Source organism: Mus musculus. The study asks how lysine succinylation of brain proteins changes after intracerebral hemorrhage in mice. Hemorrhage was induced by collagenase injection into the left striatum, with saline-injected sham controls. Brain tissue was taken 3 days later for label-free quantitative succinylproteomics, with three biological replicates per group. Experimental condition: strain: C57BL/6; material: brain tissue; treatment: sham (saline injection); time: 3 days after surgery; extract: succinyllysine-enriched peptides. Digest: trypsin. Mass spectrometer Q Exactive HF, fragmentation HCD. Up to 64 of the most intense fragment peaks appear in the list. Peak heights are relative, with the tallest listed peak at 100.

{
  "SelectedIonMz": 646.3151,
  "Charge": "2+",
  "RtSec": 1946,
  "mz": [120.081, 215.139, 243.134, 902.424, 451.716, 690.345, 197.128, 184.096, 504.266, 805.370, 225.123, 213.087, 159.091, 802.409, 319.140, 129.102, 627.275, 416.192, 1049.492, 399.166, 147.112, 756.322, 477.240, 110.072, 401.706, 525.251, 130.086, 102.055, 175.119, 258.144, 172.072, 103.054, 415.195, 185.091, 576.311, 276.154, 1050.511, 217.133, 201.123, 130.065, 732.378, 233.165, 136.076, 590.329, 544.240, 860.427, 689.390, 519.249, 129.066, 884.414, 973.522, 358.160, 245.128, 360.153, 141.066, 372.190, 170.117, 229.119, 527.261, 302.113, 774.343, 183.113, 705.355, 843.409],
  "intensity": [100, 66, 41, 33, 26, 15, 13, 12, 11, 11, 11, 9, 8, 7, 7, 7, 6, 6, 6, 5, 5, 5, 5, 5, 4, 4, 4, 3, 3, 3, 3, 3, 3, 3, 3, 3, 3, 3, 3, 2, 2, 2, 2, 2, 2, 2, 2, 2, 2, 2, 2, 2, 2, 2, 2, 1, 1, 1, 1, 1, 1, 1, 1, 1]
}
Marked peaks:
120.081	F immonium
215.139	a2
243.134	b2
902.424	y6
451.716	y6^2
690.345	y4
504.266	y3
805.370	y5
225.123	b2-H2O
213.087	internal-PD
159.091	W immonium
129.102	y1-H2O
627.275	internal-PDWK[Succinyl]
1049.492	y7
399.166	internal-PDW
147.112	y1
756.322	internal-PDWK[Succinyl]E
525.251	y7^2
130.086	y1-NH3
102.055	a1
258.144	y2-H2O
415.195	internal-WK[Succinyl]
185.091	internal-PD-CO
276.154	y2
217.133	internal-FP-CO
544.240	internal-WK[Succinyl]E
884.414	y6-H2O
358.160	internal-K[Succinyl]E
245.128	internal-FP
360.153	internal-FPD
372.190	b3-H2O
302.113	internal-DW
Leading candidate: ELFPDWK[Succinyl]EK
P(correct): 99%
PTMs: succinylation on K7
Intensity explained: 79%
Bonds covered: 7 of 8
Source protein: Electron transfer flavoprotein-ubiquinone oxidoreductase, mitochondrial (Etfdh, Q921G7)
Residues: 125-133
Protein's organism: Mus musculus
Order taken from the database: E1-L2